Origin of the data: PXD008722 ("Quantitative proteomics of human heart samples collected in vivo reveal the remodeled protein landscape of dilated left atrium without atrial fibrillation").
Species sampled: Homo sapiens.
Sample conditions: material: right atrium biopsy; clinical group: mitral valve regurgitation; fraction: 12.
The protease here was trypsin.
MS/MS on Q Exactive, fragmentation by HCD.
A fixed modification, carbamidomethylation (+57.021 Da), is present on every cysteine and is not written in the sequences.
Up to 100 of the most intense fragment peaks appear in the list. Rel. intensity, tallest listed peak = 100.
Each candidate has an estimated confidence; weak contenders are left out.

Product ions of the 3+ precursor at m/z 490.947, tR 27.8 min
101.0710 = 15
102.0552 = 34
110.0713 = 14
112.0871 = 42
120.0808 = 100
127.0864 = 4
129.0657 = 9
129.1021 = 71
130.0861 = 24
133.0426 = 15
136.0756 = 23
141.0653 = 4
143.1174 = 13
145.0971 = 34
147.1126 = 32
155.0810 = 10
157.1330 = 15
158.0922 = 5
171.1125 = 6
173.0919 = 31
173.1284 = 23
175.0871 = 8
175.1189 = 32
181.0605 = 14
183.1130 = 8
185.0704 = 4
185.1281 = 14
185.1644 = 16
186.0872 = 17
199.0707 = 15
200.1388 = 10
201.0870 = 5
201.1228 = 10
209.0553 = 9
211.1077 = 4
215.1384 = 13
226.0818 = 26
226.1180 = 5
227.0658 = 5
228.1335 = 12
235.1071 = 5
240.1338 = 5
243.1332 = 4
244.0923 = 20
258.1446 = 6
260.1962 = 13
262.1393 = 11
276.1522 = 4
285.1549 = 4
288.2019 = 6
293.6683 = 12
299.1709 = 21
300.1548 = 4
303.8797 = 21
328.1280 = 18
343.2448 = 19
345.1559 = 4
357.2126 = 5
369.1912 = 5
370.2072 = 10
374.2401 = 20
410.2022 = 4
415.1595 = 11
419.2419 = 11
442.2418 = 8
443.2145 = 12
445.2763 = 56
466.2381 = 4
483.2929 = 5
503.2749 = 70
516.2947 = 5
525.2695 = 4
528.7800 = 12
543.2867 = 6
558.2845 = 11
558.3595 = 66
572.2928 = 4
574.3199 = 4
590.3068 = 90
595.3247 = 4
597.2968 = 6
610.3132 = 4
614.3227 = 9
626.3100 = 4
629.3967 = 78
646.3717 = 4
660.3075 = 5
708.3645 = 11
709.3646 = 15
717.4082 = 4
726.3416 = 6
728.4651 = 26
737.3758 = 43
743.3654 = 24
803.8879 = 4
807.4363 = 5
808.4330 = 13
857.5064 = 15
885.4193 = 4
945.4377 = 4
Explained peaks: 101.07 -> Q immonium | 102.06 -> E immonium | 129.10 -> y1-18 | 130.09 -> y1-17 | 147.11 -> y1 | 158.09 -> a2 | 186.09 -> b2 | 260.20 -> y2 | 299.17 -> int. LAN | 300.15 -> int. AEV | 357.21 -> y3-17 | 370.21 -> int. ALAN | 374.24 -> y3 | 442.24 -> b4 | 445.28 -> y4 | 543.29 -> b5 | 558.36 -> y5 | 597.30 -> b6-17 | 614.32 -> b6 | 629.40 -> y6 | 726.34 -> b7-17 | 728.47 -> y7 | 743.37 -> b7 | 857.51 -> y8
Proposed sequence: ANKQTAEVALANLK (99%)
Modifications: none
Elemental formula: C63H111N19O21
Monoisotopic mass: 1469.8202 Da
Bond coverage: 11 of 13
Precursor neutral mass: 1469.819 Da
Residues whose order the peaks leave open: A1-N2, K3-Q4